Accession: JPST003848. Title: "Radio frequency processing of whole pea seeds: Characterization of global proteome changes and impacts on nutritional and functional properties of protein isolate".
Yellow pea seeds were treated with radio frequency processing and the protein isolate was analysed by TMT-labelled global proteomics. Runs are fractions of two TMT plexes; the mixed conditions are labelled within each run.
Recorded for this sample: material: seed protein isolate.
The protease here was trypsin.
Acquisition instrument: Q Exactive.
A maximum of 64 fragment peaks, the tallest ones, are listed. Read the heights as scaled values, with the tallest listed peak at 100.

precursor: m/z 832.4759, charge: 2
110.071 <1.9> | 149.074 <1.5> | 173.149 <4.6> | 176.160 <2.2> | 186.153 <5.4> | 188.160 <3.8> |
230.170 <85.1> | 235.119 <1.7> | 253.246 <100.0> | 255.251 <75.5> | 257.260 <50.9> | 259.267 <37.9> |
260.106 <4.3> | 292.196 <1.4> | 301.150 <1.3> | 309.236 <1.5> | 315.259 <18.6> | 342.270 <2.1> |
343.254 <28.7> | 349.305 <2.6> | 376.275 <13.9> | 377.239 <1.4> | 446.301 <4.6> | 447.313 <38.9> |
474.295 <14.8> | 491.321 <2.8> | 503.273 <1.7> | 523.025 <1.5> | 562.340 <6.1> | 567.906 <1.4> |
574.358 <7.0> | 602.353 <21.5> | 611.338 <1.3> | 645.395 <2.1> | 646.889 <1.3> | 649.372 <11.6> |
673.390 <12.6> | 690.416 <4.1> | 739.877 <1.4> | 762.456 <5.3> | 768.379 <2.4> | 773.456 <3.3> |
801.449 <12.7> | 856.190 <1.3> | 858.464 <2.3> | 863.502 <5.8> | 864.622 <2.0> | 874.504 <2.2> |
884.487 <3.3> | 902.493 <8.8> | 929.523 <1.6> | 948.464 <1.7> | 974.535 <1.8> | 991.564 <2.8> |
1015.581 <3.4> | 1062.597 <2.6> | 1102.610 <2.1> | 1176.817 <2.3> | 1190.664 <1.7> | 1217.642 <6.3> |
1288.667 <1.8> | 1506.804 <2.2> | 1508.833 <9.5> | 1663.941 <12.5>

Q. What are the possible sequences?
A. [TMT6plex]-IMQAQTLSDAK[TMT6plex]
Match confidence: firm

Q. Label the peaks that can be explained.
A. 230.170 -> intact tag, 447.313 -> y2, 343.254 -> b1, 602.353 -> b3, 315.259 -> a1, 474.295 -> b2, 376.275 -> y1, 801.449 -> b5, 673.390 -> b4, 1663.941 -> parent, 649.372 -> y4, 902.493 -> b6, 574.358 -> a3, 1217.642 -> b9, 562.340 -> y3, 863.502 -> y6, 762.456 -> y5, 446.301 -> a2, 1015.581 -> b7, 773.456 -> a5, 884.487 -> b6-H2O, 991.564 -> y7, 1062.597 -> y8, 874.504 -> a6, 645.395 -> a4, 1102.610 -> b8, 974.535 -> y7-NH3, 1288.667 -> b10, 1190.664 -> y9, 301.150 -> int AQT